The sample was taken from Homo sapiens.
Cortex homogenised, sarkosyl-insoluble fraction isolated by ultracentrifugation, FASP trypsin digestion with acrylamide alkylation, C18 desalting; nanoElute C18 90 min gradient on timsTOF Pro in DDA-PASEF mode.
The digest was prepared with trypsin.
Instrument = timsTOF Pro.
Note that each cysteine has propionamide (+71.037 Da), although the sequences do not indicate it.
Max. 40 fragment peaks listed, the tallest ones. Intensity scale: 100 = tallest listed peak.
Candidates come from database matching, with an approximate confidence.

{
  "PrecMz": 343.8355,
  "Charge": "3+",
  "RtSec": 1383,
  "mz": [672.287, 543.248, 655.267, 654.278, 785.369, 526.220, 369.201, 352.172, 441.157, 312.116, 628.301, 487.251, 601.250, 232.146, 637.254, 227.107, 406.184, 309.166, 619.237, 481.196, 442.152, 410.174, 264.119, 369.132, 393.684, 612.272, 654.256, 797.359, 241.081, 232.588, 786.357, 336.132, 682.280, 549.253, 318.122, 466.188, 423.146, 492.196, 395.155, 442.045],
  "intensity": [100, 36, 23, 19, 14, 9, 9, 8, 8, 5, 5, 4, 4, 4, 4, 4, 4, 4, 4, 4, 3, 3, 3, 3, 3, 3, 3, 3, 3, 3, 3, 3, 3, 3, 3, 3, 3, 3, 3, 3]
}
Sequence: PFIECHGR (confident)
Modifications: only the fixed ones
Formula: C45H68N14O12S
Precursor mass error: -1.5 ppm
Matched intensity: 72%
Termini: one end was not made by the enzyme
Residues whose order the peaks leave open: P1-F2, H6-R8
Identified fragments: 352.172 y3-NH3, 369.132 int. CHG, 369.201 y3, 423.146 int. ECH-H2O, 441.157 int. ECH, 487.251 b4, 526.220 y4-NH3, 543.248 y4, 654.278 y5-H2O, 655.267 y5-NH3, 672.287 y5, 785.369 y6